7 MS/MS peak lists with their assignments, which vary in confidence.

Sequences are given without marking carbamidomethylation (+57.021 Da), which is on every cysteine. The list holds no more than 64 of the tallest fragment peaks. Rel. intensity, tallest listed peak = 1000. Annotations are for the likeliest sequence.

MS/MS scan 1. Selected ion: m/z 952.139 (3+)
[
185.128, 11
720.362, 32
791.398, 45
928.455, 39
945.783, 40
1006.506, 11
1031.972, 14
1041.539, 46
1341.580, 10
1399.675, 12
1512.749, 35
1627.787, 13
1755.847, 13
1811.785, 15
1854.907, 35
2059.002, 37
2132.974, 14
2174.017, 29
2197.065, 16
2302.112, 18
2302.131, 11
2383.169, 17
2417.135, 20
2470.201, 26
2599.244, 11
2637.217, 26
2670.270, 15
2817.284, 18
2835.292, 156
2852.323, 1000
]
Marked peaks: b(2) at 185.128, y(25)+++ at 928.455, y(18)++ at 1006.506, y(20) at 2197.065, b(22)-NH3 at 2302.112, y(21) at 2383.169, b(23)-NH3 at 2417.135, y(22) at 2470.201, y(23) at 2599.244, y(24) at 2670.270
Rank 1: ALAESWNAAFLESSAKENQTAVDVFR (tentative, 60%); alternatively something unlisted (tentative, 40%)

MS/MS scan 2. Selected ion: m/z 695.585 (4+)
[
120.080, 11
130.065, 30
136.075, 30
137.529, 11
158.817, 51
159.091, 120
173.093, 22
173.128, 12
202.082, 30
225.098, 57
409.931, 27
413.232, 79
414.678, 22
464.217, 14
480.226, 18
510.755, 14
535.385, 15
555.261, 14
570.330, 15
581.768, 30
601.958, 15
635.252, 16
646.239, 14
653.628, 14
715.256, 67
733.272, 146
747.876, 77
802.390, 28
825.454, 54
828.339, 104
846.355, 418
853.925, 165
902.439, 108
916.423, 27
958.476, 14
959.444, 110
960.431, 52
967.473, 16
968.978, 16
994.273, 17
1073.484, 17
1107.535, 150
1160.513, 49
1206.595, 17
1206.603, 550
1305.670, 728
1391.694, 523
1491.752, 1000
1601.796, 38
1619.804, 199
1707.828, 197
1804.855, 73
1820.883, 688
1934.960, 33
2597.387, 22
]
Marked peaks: b(9)++ at 480.226, y(10) at 958.476, b(9) at 959.444, y(17) at 1820.883
Rank 1: M[+15.9949]GPAIERMGLSMERM[+15.9949]VPAGMGAGLER (doubtful, 30%); alternatively M[+15.9949]GPAIERMGLSM[+15.9949]ERMVPAGMGAGLER (doubtful, 15%); alternatively MGPAIERM[+15.9949]GLSMERM[+15.9949]VPAGMGAGLER (doubtful, 5%); alternatively something unlisted (tentative, 50%)

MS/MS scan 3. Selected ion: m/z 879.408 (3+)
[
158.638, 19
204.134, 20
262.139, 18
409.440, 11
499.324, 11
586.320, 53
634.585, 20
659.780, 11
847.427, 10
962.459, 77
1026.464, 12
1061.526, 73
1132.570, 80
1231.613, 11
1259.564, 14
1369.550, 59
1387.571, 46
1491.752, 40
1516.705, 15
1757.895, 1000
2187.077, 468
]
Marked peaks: y(2) at 262.139, y(5) at 586.320, b(13)++ at 659.780, y(7) at 847.427, y(8) at 962.459, y(9) at 1061.526, y(10) at 1132.570, b(14)-H2O at 1387.571
Rank 1: SSAEDRSPENTGSSVAVDNFPQVDK (fairly confident, 90%)
Modified residues: none
Theoretical neutral mass: 2635.1998 Da
Intensity explained: 18%
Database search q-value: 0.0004
Protein: Coiled-coil domain-containing protein 186 (CCDC186, Q7Z3E2)

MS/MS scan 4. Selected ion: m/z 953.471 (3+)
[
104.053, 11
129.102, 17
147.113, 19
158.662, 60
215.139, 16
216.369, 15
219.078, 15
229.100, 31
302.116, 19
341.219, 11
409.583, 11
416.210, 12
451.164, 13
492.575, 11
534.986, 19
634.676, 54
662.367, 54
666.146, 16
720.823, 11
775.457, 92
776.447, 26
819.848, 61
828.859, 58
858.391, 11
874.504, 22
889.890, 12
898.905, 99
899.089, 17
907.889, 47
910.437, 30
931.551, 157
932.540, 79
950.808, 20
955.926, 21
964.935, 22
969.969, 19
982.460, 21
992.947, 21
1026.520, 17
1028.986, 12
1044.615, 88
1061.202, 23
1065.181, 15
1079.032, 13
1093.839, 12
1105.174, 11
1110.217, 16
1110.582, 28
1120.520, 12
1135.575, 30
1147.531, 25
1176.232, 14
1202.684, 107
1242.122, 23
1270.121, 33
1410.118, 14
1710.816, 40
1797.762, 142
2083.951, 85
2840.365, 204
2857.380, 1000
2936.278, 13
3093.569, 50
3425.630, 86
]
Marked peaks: imm(M) at 104.053, y(1)-H2O at 129.102, y(1) at 147.113, b(2) at 219.078, b(3)-H2O at 302.116, y(6) at 662.367, b(13)++ at 720.823, y(7) at 775.457, b(15)-H2O++ at 819.848, b(15)++ at 828.859, b(17)-H2O++ at 898.905, b(17)++ at 907.889, y(9) at 931.551, b(19)++ at 992.947, y(10) at 1044.615, y(21)++ at 1135.575, y(12) at 1202.684, b(20) at 2083.951
Rank 1: MSTGPDIHHFIM[+15.9949]GSEGTLGVITEATIK (fairly confident, 90%)
Modified residues: oxidation on M12
Theoretical neutral mass: 2857.3990 Da
Intensity explained: 29%
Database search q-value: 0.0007
Protein: Alkyldihydroxyacetonephosphate synthase, peroxisomal (AGPS, O00116)

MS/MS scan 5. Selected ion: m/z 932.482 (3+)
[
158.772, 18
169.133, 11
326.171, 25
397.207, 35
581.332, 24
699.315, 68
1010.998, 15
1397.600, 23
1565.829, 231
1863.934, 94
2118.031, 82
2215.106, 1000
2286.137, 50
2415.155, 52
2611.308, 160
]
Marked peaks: int. PVE at 326.171, int. PVEA at 397.207, b(6) at 581.332, y(20)++ at 1010.998, y(21) at 2118.031, y(22) at 2215.106, y(23) at 2286.137, y(24) at 2415.155, y(26) at 2611.308
Rank 1: ALPVEAPPPGPEGAPSAPRPVPGACFTR (tentative, 60%); alternatively something unlisted (tentative, 40%)

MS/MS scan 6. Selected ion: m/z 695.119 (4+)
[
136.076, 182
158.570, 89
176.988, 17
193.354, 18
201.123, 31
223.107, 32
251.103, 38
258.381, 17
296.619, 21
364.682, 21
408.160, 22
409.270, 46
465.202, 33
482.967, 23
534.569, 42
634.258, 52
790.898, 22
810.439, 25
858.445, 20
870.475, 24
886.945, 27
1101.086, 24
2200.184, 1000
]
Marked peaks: imm(Y) at 136.076, b(2) at 201.123, b(14)++ at 790.898, y(20) at 2200.184
Rank 1: LSVYDVKDRSQGTMYLLGSGTFIVK (tentative, 60%); alternatively something unlisted (tentative, 40%)

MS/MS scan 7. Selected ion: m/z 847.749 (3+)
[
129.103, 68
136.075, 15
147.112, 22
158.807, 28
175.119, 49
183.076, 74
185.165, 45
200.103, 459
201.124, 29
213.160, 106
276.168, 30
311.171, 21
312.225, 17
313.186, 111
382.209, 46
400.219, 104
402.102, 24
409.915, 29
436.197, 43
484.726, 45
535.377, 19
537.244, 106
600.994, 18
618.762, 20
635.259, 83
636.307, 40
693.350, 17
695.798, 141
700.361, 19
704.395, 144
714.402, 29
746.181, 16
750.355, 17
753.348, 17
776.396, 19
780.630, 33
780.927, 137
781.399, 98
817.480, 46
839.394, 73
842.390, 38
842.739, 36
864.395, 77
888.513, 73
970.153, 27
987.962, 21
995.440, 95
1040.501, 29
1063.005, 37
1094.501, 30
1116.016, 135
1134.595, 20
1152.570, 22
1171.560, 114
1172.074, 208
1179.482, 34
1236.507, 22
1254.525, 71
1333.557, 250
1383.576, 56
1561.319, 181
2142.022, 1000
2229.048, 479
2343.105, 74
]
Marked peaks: y(1)-H2O at 129.103, y(1) at 147.112, b(2)-NH3 at 183.076, b(2) at 200.103, int. LS at 201.124, int. PAAA at 311.171, b(3) at 313.186, b(4)-H2O at 382.209, b(4) at 400.219, b(8)-NH3 at 693.350, y(8) at 704.395, y(9) at 817.480, y(10) at 888.513, y(22)-NH3++ at 1063.005, y(24)++ at 1171.560, y(22) at 2142.022, y(23) at 2229.048
Rank 1: AQLSPAAAAGHCSWNMALGGGTATLK (fairly confident, 90%)
Modified residues: only the fixed ones
Theoretical neutral mass: 2540.2264 Da
Intensity explained: 51%
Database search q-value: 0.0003
Protein: G patch domain-containing protein 1 (GPATCH1, Q9BRR8)

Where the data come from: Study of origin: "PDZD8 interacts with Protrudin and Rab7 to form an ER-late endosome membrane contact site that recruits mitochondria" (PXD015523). Sample organism: Homo sapiens. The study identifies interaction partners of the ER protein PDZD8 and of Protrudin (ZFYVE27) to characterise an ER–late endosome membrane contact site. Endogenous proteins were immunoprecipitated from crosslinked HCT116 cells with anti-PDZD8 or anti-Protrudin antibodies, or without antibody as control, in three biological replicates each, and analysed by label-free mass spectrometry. Proteins were cut into peptides with trypsin. Instrument for these spectra: Q Exactive Plus. Peaks come from MaxQuant's processed lists, in which most multiply charged fragments are given as 1+.